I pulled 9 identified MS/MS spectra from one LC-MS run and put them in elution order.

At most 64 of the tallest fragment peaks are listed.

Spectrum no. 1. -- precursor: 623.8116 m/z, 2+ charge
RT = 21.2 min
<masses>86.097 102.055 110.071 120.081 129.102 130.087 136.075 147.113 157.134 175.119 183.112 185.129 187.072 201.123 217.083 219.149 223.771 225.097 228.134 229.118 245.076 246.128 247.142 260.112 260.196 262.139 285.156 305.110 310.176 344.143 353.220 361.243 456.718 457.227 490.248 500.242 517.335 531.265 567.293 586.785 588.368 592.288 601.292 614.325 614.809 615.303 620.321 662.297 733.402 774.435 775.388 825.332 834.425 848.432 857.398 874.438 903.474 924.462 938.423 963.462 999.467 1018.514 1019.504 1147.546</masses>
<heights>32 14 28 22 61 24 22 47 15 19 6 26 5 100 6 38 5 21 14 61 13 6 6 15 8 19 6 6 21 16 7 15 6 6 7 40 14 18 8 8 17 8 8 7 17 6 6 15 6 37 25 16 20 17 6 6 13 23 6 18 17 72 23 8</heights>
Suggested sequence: FVSHLGDEVDK selected as M+1
Reliability: almost certain
Other possibilities: none found
Modifications: none
Calculated mass: 1244.6037 Da
Species: Psylliodes chrysocephalus
Measured neutral mass: 1245.609 Da (M+1 peak)
Residues whose order the peaks leave open: F1-V2, G6-D7, E8-V9
Peak annotations: 86.097 [imm L/I], 102.055 [imm E], 110.071 [imm H], 120.081 [imm F], 129.102 [y1-18], 130.087 [y1-17], 147.113 [y1], 219.149 [a2], 247.142 [b2], 262.139 [y2], 344.143 [DEV internal], 456.718 [y8^2], 490.248 [y4], 500.242 [y9^2], 662.297 [y6], 775.388 [y7], 999.467 [y9]

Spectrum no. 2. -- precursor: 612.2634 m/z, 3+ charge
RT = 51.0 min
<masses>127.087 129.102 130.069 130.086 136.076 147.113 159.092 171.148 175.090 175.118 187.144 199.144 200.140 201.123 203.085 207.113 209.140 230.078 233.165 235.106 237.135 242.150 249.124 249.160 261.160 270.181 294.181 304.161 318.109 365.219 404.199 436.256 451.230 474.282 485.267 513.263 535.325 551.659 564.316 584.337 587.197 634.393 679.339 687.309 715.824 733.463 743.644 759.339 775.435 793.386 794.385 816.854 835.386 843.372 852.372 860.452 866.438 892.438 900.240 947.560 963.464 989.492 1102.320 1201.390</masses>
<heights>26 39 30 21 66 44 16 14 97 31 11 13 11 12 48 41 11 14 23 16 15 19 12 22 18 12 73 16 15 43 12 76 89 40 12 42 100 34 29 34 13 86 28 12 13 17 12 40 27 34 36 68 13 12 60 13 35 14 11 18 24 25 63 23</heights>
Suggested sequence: MADSGGTDDDDVVVAAFK and a sodium ion in place of a proton (+21.982 Da), position not fixed by the fragments
Reliability: highly likely
Other possibilities: none found
Species: Psylliodes chrysocephalus
Measured neutral mass: 1833.768 Da
Peak annotations: 129.102 [y1-18], 130.086 [y1-17], 147.113 [y1], 171.148 [VV-28 internal], 175.090 [a2], 199.144 [VV internal], 203.085 [b2], 242.150 [VAA internal], 270.181 [VVA internal], 294.181 [y2], 318.109 [b3], 365.219 [y3], 436.256 [y4], 535.325 [y5], 634.393 [y6], 687.309 [y13^2], 715.824 [y14^2], 733.463 [y7], 759.339 [y15^2], 816.854 [y16^2], 843.372 [y17-18^2], 852.372 [y17^2], 1102.320 [b11], 1201.390 [b12]

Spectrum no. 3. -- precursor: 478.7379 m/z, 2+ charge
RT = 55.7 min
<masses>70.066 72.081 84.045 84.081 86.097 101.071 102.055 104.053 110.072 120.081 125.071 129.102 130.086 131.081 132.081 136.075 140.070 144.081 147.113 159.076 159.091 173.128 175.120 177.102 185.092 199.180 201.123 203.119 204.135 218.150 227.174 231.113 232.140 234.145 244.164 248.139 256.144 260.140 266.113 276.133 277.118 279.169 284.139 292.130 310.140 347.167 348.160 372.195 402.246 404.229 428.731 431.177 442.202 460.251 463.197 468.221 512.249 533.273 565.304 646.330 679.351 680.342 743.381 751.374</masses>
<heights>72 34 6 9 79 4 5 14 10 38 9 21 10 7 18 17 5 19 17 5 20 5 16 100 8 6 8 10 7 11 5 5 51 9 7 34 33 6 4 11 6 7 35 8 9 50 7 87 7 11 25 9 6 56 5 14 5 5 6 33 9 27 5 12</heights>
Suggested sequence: M(ox)KFEWAK selected as M+1
Reliability: highly likely
Other possibilities: none found
Modifications: oxidation on M1
Calculated mass: 954.4633 Da
Species: Psylliodes chrysocephalus
Measured neutral mass: 955.461 Da (M+1 peak)
Residues whose order the peaks leave open: M1-K2
Peak annotations: 84.045 [imm E-18], 84.081 [imm K-17], 102.055 [imm E], 104.053 [imm M], 120.081 [imm F], 129.102 [y1-18], 130.086 [y1-17], 147.113 [y1], 159.091 [imm W], 201.123 [y2-17], 218.150 [y2], 404.229 [y3], 533.273 [y4], 680.342 [y5]

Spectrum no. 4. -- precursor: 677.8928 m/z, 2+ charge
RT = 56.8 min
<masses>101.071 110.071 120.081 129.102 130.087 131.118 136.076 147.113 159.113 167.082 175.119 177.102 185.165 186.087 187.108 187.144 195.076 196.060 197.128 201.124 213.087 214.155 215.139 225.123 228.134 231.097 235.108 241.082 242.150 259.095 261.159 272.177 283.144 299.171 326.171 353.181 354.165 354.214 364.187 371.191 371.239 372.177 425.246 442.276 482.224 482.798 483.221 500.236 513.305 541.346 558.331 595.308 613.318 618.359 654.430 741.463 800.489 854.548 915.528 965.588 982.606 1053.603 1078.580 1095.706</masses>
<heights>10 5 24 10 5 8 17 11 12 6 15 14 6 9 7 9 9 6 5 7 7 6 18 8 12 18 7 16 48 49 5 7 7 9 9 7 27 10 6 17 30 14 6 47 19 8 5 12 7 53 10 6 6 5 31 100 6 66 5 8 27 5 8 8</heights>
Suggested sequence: EELQLSIVAPVR selected as M+1
Reliability: almost certain
Other possibilities: none found
Modifications: none
Calculated mass: 1352.7664 Da
Species: Psylliodes chrysocephalus
Measured neutral mass: 1353.771 Da (M+1 peak)
Residues whose order the peaks leave open: P10-V11
Peak annotations: 101.071 [imm Q], 175.119 [y1], 197.128 [PV internal], 201.124 [LS internal], 214.155 [LQ-28 internal], 231.097 [a2], 241.082 [b2-18], 242.150 [LQ internal], 259.095 [b2], 353.181 [ELQ-18 internal], 354.165 [b3-18], 354.214 [y3-17], 371.191 [ELQ internal], 371.239 [y3], 372.177 [b3], 442.276 [y4], 482.224 [b4-18], 482.798 [y9-18^2], 500.236 [b4], 541.346 [y5], 595.308 [b5-18], 613.318 [b5], 654.430 [y6], 741.463 [y7], 854.548 [y8], 965.588 [y9-17], 982.606 [y9]

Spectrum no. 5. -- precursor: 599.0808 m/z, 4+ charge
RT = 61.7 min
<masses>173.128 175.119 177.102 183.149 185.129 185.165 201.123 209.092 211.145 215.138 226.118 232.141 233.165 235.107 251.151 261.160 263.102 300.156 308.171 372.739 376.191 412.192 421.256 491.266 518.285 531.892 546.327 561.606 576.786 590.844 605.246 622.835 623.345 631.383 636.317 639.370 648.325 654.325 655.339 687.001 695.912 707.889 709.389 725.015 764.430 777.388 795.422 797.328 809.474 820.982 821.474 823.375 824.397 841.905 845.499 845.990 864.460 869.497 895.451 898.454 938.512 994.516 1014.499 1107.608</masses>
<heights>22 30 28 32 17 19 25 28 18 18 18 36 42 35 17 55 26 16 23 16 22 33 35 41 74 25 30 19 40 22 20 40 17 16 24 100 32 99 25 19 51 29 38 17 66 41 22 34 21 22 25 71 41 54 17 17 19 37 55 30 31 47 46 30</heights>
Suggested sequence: NKFTYPLLGIHLVADYGQTLK selected as M+2
Reliability: almost certain
Other possibilities: none found
Modifications: none
Calculated mass: 2390.2998 Da
Species: Psylliodes chrysocephalus
Measured neutral mass: 2392.294 Da (M+2 peak)
Residues whose order the peaks leave open: N1-T4, G9-I10, A14-D15, G17-K21
Peak annotations: 226.118 [b2-17], 308.171 [GIH internal], 376.191 [b6^2], 421.256 [LGIH internal], 491.266 [b4], 546.327 [y5], 622.835 [y11^2], 636.317 [b5-18], 654.325 [b5], 707.889 [y13^2], 709.389 [y6], 764.430 [y14^2], 820.982 [y15^2], 864.460 [b7], 869.497 [y16^2], 895.451 [y8], 994.516 [y9], 1107.608 [y10]

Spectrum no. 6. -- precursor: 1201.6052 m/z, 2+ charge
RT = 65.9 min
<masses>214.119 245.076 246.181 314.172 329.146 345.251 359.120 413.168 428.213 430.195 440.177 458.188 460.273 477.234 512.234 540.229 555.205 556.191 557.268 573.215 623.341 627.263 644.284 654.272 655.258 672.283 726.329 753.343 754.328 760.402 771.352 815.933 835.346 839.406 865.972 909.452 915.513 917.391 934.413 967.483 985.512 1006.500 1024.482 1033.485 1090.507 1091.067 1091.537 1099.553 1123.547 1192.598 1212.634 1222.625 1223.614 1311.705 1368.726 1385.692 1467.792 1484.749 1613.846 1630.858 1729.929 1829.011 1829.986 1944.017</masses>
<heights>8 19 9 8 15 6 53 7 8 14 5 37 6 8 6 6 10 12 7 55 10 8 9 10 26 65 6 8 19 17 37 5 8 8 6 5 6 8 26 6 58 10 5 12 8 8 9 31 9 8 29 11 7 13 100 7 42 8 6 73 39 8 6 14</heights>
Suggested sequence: DENVDVVYVGVLNPQHYDVVK selected as M+1
Reliability: almost certain
Other possibilities: none found
Modifications: none
Calculated mass: 2400.1961 Da
Species: Psylliodes chrysocephalus
Measured neutral mass: 2401.196 Da (M+1 peak)
Residues whose order the peaks leave open: D1-E2, P14-Q15, V20-K21
Peak annotations: 214.119 [NV internal], 245.076 [b2], 246.181 [y2], 314.172 [VDV internal], 329.146 [NVD internal], 345.251 [y3], 359.120 [b3], 428.213 [NVDV internal], 430.195 [a4], 440.177 [b4-18], 458.188 [b4], 460.273 [y4], 477.234 [DVVY internal], 555.205 [b5-18], 556.191 [b5-17], 573.215 [b5], 623.341 [y5], 644.284 [a6], 654.272 [b6-18], 655.258 [b6-17], 672.283 [b6], 753.343 [b7-18], 754.328 [b7-17], 760.402 [y6], 771.352 [b7], 815.933 [y14^2], 917.391 [b8-17], 934.413 [b8], 985.512 [y8], 1033.485 [b9], 1090.507 [b10], 1099.553 [y9], 1192.598 [p-17^2], 1212.634 [y10], 1311.705 [y11], 1368.726 [y12], 1467.792 [y13], 1613.846 [y14-17], 1630.858 [y14], 1729.929 [y15], 1829.011 [y16], 1944.017 [y17]

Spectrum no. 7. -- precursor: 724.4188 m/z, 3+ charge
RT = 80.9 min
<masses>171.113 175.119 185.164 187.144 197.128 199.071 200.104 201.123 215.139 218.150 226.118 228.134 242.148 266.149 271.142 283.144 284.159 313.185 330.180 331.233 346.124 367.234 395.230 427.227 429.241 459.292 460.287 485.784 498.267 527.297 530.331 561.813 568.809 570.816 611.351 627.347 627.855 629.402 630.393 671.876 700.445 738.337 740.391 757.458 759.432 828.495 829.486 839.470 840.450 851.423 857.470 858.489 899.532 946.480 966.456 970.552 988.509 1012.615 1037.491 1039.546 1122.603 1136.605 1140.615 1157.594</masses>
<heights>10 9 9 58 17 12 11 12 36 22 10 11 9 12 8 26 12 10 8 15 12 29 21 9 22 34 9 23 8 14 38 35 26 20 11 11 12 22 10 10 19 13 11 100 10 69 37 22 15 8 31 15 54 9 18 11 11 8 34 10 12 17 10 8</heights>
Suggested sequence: TLSNTQLVITSLAAGAVAGALAK selected as M+1
Reliability: almost certain
Other possibilities: none found
Modifications: none
Calculated mass: 2169.2369 Da
Species: Psylliodes chrysocephalus
Measured neutral mass: 2170.235 Da (M+1 peak)
Residues whose order the peaks leave open: T1-L2, S3-V8, T10-S11, G15-A16, G19-A20, A22-K23
Peak annotations: 171.113 [AV internal], 187.144 [a2], 197.128 [b2-18], 200.104 [AAG internal], 201.123 [y2-17], 215.139 [b2], 218.150 [y2], 228.134 [GAV internal], 242.148 [QL internal], 271.142 [AAGA internal], 284.159 [b3-18], 313.185 [LAAG internal], 331.233 [y3], 459.292 [y5], 530.331 [y6], 629.402 [y7], 740.391 [b7-18], 757.458 [y9], 828.495 [y10], 839.470 [b8-18], 840.450 [b8-17], 857.470 [b8], 899.532 [y11], 970.552 [b9], 1012.615 [y12]

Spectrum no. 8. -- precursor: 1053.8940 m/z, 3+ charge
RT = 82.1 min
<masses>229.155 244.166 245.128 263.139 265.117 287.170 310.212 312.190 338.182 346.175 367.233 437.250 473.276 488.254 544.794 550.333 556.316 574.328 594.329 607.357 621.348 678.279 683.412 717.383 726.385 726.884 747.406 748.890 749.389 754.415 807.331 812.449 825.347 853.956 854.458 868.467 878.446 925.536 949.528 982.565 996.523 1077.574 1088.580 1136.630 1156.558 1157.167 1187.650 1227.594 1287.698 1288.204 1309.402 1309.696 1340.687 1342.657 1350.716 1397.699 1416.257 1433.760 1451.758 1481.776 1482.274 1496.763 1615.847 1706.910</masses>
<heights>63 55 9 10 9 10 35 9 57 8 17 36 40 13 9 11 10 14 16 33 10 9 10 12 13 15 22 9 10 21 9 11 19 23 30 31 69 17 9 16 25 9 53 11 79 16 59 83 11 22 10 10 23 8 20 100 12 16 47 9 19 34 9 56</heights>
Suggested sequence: KYVQDIMPIVYTPIVGLAC(cam)QNFGLVYR selected as M+2
Reliability: almost certain
Other possibilities: none found
Modifications: carbamidomethylation on C19
Calculated mass: 3156.6504 Da
Species: Psylliodes chrysocephalus
Measured neutral mass: 3158.660 Da (M+2 peak)
Residues whose order the peaks leave open: K1-Y2, V3-I6, P13-I14, N21-F22, Y26-R27
Peak annotations: 263.139 [YV internal], 265.117 [YT internal], 310.212 [PIV internal], 312.190 [TPI internal], 338.182 [y2], 367.233 [PIVG internal], 437.250 [y3], 473.276 [PIVY internal], 488.254 [b8^2], 544.794 [b9^2], 550.333 [y4], 574.328 [PIVYT internal], 594.329 [b10^2], 607.357 [y5], 717.383 [b12-18^2], 726.385 [b12^2], 726.884 [b12^2 iso1], 747.406 [b6], 748.890 [y13^2], 749.389 [y13^2 iso1], 853.956 [y15^2], 854.458 [y15^2 iso1], 868.467 [y7], 878.446 [b7], 996.523 [y8], 1088.580 [b9], 1156.558 [y9], 1187.650 [b10], 1227.594 [y10], 1340.687 [y11], 1350.716 [b11], 1397.699 [y12], 1433.760 [y25^2], 1451.758 [b12], 1496.763 [y13], 1706.910 [y15]

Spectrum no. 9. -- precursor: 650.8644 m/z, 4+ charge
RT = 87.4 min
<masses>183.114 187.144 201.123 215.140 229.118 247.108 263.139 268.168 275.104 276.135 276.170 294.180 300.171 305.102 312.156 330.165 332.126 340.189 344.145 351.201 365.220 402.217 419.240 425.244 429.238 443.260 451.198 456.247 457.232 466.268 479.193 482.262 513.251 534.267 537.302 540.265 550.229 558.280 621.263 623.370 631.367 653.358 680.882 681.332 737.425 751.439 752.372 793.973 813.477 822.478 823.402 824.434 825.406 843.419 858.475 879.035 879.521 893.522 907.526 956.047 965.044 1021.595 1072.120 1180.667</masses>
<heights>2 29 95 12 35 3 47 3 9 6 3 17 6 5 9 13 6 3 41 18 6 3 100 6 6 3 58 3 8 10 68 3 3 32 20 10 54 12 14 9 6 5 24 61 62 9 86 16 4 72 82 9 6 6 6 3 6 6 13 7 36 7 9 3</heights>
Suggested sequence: DLDITIDGLGLIDRPVAATLATAFK selected as M+1
Reliability: almost certain
Other possibilities: none found
Modifications: none
Calculated mass: 2598.4269 Da
Species: Psylliodes chrysocephalus
Measured neutral mass: 2599.428 Da (M+1 peak)
Residues whose order the peaks leave open: D1-L2, L9-G10, R14-V16, T19-L20, F24-K25
Peak annotations: 183.114 [y3^2], 187.144 [IT-28 internal], 201.123 [a2], 215.140 [IT internal], 229.118 [b2], 268.168 [PVA internal], 276.170 [y2-18], 294.180 [y2], 312.156 [DIT-18 internal], 330.165 [DIT internal], 344.145 [b3], 365.220 [y3], 429.238 [a4], 457.232 [b4], 466.268 [y4], 537.302 [y5], 540.265 [b5-18], 558.280 [b5], 623.370 [y12^2], 653.358 [b6-18], 680.882 [y13^2], 737.425 [y14^2], 751.439 [y7], 793.973 [y15^2], 813.477 [y16-18^2], 822.478 [y8], 825.406 [b8-18], 843.419 [b8], 879.035 [y17^2], 893.522 [y9], 907.526 [y18^2], 956.047 [y19-18^2], 965.044 [y19^2], 1021.595 [y20^2], 1072.120 [y21^2]

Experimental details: This sample is of Psylliodes chrysocephalus origin. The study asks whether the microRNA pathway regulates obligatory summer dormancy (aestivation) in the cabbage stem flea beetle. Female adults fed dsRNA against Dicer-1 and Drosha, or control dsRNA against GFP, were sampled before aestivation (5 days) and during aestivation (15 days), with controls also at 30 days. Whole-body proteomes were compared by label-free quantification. Experimental condition: material: whole body, adult females (pool of 4). Proteins were cut into peptides with trypsin. Mass spectrometer Q Exactive, fragmentation HCD.